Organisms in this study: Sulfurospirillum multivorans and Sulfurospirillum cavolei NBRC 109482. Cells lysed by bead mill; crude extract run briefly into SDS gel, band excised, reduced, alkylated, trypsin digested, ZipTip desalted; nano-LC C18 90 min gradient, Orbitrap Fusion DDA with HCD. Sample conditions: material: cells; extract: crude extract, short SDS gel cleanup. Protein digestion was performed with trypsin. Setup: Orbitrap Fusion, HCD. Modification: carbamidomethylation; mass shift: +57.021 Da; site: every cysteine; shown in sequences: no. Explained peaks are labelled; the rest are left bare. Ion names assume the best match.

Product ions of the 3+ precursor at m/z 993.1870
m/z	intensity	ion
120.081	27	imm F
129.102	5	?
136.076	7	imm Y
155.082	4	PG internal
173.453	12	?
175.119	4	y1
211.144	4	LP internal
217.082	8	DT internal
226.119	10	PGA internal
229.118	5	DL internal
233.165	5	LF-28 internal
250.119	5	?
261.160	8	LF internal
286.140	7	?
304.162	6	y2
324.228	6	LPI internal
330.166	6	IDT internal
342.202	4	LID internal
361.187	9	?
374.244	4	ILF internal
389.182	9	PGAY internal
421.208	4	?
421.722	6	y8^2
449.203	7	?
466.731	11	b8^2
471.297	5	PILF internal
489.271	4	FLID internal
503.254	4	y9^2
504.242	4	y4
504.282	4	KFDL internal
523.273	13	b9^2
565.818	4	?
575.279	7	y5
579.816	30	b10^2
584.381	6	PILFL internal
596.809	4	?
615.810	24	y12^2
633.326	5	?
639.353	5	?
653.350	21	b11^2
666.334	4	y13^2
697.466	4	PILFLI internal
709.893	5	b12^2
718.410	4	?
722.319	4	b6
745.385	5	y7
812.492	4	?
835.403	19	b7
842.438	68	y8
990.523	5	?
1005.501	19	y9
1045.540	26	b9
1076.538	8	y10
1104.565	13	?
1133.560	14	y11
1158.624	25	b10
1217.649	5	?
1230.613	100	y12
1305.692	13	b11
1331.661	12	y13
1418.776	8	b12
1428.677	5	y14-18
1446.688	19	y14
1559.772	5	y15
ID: MAEKFDLPILFLIDTPGAYPGLAAEER 99%
Modifications: none; Chemical formula: C138H213N31O40S; Mass error: +2.8 ppm; Intensity explained: 86%; Bond coverage: 19 of 26; Protein's organism: Sulfurospirillum multivorans; Neutral mass: 2976.539 Da; Order not shown by the fragments: M1-D6, G21-L22, A24-E25